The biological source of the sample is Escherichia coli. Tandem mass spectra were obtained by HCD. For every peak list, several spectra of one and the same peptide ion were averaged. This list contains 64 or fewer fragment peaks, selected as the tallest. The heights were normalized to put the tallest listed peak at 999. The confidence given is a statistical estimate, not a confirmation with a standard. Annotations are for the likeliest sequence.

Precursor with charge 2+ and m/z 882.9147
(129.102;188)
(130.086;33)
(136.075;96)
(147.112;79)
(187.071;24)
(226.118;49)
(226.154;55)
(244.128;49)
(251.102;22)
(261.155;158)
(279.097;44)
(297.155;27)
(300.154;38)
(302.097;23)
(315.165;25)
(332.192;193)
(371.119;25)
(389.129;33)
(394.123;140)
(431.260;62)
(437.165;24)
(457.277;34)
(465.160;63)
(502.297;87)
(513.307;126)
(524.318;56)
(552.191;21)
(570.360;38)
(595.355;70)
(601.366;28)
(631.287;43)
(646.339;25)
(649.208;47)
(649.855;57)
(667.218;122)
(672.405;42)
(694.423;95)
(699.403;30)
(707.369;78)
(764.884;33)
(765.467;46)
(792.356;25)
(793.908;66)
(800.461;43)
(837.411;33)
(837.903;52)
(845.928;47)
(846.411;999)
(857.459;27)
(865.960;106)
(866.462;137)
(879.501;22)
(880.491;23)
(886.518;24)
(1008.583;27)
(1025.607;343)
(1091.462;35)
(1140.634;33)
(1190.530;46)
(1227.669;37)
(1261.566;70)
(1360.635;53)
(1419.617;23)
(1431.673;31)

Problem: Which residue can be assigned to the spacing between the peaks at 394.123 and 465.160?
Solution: It works out to 71.037, which fits alanine (A) (residue mass 71.037).

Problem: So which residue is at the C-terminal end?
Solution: K (lysine).

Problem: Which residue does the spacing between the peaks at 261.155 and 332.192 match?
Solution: That is a gap of 71.037, so it matches alanine (A) (residue mass 71.037).

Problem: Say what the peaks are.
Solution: y10 1025.61, y3 332.19, y1-H2O 129.10, y2 261.16, b3 394.12, y10++ 513.31, imm Y 136.08, y5 502.30, y1 147.11, internal-PKQAVA 595.36, b4 465.16, y4 431.26, internal-PKQAV 524.32, y2-NH3 244.13, b2 279.10, y8 800.46, y7 672.41, y1-NH3 130.09, y11 1140.63, y6 601.37, y10-NH3 1008.58, y3-NH3 315.17, a4 437.17, internal-DDA 302.10, a2 251.10

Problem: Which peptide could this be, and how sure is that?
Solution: YDDAC(cam)DPKQAVAVANK
Estimated confidence: 0.99

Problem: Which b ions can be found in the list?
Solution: b2, b3 and b4.

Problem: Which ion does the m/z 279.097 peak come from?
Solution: The peak at m/z 279.097 is the ion b2, which here means the first 2 residues (YD), charge 1+.

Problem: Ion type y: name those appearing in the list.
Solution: y1, y2, y3, y4, y5, y6, y7, y8, y10 and y11.

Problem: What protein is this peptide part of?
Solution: Leu/Ile/Val-binding protein (livJ, P0AD96), residues 72 to 87; it is shared, with other genes numbering 1.